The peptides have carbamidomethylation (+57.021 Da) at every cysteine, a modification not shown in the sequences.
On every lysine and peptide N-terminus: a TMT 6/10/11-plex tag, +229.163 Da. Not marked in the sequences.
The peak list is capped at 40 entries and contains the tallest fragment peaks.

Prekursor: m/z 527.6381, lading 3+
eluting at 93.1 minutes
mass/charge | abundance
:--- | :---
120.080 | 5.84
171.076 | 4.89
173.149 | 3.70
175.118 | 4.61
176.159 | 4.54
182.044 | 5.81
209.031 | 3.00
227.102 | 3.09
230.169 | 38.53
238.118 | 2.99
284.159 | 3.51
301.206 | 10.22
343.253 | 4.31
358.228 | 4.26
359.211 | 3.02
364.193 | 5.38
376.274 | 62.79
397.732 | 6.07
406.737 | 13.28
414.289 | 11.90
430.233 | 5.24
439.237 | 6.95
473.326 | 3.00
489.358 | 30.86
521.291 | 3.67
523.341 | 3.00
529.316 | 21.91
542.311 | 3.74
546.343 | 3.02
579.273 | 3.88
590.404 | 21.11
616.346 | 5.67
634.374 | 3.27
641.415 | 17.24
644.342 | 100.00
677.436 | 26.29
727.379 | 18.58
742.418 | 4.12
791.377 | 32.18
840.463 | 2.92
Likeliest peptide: ALDDM[Oxidation]ISTLK
P(correct): 0.99
Theoretical neutral mass: 1579.8897 Da; Mass error: +1.8 ppm; Intensity explained: 74%; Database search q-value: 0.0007; Source protein: T-complex protein 1 subunit gamma (CCT3, P49368); Protein's organism: Homo sapiens; Order not fixed by the main ion series: none
Marked peaks:
  230.169 tag ion
  301.206 b(1)
  376.274 y(1)
  414.289 b(2)
  489.358 y(2)
  529.316 b(3)
  590.404 y(3)
  616.346 a(4)
  644.342 b(4)
  677.436 y(4)
  727.379 b(5)-CH4SO
  791.377 b(5)
  840.463 b(6)-CH4SO

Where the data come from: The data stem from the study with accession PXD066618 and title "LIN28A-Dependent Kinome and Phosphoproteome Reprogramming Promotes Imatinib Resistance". This sample is of Homo sapiens origin. The sample: material: cells; medium: IMDM with GlutaMAX and 10% fetal bovine serum; extract: pSer/pThr phosphopeptides (Ti4+-IMAC). Protease used: trypsin. The measurements used Q Exactive Plus as the mass spectrometer and HCD for fragmentation.